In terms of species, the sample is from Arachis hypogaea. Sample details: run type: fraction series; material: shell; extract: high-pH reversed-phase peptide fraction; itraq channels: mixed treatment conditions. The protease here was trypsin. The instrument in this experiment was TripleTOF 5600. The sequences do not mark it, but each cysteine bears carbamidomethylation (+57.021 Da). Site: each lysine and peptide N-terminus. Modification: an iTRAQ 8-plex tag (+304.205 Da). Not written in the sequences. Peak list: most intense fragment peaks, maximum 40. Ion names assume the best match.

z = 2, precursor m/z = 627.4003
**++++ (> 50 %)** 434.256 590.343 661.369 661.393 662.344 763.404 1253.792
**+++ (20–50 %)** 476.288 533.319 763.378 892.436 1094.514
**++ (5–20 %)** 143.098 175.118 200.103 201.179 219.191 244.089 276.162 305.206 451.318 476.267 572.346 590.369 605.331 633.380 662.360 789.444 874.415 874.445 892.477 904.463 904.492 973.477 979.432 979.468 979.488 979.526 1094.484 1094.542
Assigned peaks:
y_1 +K: 451.318
Peptide matches:
#1 AGASVLK [possible]
Neutral mass: 1252.786 Da
Probably co-isolated: EVGAQDSETGESLTR/3 at m/z 628.31, with y_1 175.118, b_3 590.343, y_6 662.344, b_5 789.444, y_8 892.436, b_6 904.463, y_9 979.468